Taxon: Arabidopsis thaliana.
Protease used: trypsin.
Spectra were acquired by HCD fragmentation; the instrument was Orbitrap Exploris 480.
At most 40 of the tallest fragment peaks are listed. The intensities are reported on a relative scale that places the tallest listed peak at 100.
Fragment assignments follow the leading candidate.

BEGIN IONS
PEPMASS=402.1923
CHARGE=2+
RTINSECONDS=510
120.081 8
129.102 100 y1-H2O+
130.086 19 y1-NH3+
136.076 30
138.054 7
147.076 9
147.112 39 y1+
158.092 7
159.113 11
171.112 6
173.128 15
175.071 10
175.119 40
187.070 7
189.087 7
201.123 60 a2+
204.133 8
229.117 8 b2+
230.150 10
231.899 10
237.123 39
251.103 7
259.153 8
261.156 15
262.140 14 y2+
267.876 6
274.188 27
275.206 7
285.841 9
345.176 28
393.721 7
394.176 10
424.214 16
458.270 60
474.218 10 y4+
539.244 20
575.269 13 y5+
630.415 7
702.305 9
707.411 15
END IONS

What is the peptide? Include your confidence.
DITPDDK
Est. probability: 0.95

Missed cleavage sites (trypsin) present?
None present.